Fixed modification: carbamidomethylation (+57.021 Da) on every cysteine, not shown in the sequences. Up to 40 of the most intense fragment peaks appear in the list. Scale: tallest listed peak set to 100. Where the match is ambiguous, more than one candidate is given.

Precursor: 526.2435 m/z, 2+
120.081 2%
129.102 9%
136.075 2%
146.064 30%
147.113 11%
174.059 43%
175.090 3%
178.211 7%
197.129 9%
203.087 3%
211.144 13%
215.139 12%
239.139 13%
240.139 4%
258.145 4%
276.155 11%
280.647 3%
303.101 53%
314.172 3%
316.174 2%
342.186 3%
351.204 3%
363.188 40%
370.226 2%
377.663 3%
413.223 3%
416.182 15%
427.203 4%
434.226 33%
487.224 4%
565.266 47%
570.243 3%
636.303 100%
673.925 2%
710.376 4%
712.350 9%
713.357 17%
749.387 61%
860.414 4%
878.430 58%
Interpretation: (+42.01)-MELAMASEK (confidence 99%)
Modified residues: acetylation on the N-terminus
Error: -0.1 ppm
Intensity explained: 81%
Bonds covered: 8 of 8
Species: Trichoplusia ni
Observed mass: 1050.472 Da
Order not fixed by the main ion series: none
Peak identities:
120.081 2% (n/a)
129.102 9% (y1-H2O)
136.075 2% (n/a)
146.064 30% (a1)
147.113 11% (y1)
174.059 43% (b1)
175.090 3% (int AM-CO)
178.211 7% (n/a)
197.129 9% (n/a)
203.087 3% (int AM)
211.144 13% (n/a)
215.139 12% (n/a)
239.139 13% (n/a)
240.139 4% (n/a)
258.145 4% (y2-H2O)
276.155 11% (y2)
280.647 3% (n/a)
303.101 53% (b2)
314.172 3% (int ELA)
316.174 2% (n/a)
342.186 3% (n/a)
351.204 3% (n/a)
363.188 40% (y3)
370.226 2% (n/a)
377.663 3% (n/a)
413.223 3% (n/a)
416.182 15% (b3)
427.203 4% (n/a)
434.226 33% (y4)
487.224 4% (b4)
565.266 47% (y5)
570.243 3% (n/a)
636.303 100% (y6)
673.925 2% (n/a)
710.376 4% (n/a)
712.350 9% (n/a)
713.357 17% (n/a)
749.387 61% (y7)
860.414 4% (y8-H2O)
878.430 58% (y8)

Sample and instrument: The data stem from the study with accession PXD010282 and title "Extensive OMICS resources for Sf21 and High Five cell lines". Species in the dataset: Spodoptera frugiperda and Trichoplusia ni. Sample conditions: strain: High Five; material: cells; extract: tryptic peptides, high pH reversed-phase prefractionated; method: MaxQuant Andromeda peak list, HCD FTMS. The peptides come from proteins digested with trypsin. Fragment m/z values are singly charged equivalents where a charge could be assigned, and as recorded otherwise.